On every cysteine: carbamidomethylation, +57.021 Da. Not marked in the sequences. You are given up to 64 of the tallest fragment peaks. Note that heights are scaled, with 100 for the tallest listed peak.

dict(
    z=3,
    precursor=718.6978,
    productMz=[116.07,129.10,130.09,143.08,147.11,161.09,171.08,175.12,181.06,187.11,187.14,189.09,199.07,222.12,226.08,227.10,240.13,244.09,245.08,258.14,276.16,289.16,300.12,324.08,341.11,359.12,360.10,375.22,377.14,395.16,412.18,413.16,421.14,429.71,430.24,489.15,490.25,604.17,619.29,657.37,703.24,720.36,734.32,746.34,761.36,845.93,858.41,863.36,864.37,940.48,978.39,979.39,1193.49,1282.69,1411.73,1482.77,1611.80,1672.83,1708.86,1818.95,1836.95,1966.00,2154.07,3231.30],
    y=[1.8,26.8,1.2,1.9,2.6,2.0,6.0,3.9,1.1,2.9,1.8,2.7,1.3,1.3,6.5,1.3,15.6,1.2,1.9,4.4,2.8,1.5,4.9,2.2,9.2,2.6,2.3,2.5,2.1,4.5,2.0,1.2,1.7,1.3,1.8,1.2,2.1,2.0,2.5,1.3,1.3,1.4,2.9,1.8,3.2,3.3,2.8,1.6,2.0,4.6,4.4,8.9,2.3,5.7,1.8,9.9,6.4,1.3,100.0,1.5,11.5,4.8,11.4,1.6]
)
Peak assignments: 1708.86 -> y16; 240.13 -> internal EK-H2O; 1836.95 -> y17; 2154.07 -> p; 1482.77 -> y14; 226.08 -> internal EN-H2O; 1611.80 -> y15; 171.08 -> b2-H2O; 1282.69 -> y12; 300.12 -> b3-H2O; 1966.00 -> y18; 940.48 -> y9; 258.14 -> internal EK; 175.12 -> y1; 845.93 -> y16-H2O^2+; 187.11 -> internal SV; 189.09 -> b2; 161.09 -> a2; 1411.73 -> y13; 430.24 -> y4; 1818.95 -> y17-H2O; 657.37 -> y6; 227.10 -> internal PE; 244.09 -> internal EN
Plausible peptides:
1. STEKPEAESVRPGENIPASR, 99%
Mods: none; Calculated mass: 2153.0713 Da; Error: +0.1 ppm; Intensity explained: 64%; Cleavages seen: 11 of 19; Neutral mass: 2153.072 Da; Order taken from the database: S1-T2, S9-R11, P12-E14, N15-I16, P17-S19

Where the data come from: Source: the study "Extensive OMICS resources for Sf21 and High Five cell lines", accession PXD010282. Species listed for the study: Spodoptera frugiperda and Trichoplusia ni. Recorded for this sample: strain: Sf21; material: cells; extract: tryptic peptides, high pH reversed-phase prefractionated; method: MaxQuant Andromeda peak list, HCD FTMS. The sample was digested using trypsin. Where isotope peaks gave a fragment's charge, it was converted to its singly charged m/z.